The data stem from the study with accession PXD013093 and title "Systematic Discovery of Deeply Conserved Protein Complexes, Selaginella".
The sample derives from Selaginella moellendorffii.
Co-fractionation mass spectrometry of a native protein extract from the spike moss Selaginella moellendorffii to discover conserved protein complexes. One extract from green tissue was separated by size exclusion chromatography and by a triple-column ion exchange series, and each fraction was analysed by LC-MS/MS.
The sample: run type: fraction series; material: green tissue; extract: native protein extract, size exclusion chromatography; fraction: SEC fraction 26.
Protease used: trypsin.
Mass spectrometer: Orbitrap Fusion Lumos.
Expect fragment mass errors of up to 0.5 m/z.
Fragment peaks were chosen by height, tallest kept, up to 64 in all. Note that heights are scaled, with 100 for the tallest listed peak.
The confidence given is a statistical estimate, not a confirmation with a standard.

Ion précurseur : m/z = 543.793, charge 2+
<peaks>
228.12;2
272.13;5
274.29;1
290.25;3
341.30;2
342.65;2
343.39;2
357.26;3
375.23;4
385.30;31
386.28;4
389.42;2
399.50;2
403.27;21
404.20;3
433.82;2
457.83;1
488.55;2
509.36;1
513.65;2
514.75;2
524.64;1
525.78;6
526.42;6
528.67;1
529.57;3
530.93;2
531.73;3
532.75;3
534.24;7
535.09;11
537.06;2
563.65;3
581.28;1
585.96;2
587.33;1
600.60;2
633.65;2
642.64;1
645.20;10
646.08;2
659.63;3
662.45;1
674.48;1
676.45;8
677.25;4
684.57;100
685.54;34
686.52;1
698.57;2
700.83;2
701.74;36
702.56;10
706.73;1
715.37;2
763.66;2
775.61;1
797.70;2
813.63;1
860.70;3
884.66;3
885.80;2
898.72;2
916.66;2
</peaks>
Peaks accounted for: 684.57 y6+ | 797.70 y7+ +I | 290.25 b3+ +DSS | 403.27 b4+ +I | 698.57 b7+ +PVV | 272.13 b3-H2O+ | 385.30 b4-H2O+ | 375.23 a4+ | 535.09 precursor-H2O++ | 386.28 b4-H2O+ isotope | 404.20 b4+ isotope | 685.54 y6+ isotope
Potential peptides:
1) DSSIPVVDVR - 99%
PTMs: none | Matched intensity: 56% | Neutral mass: 1085.571 Da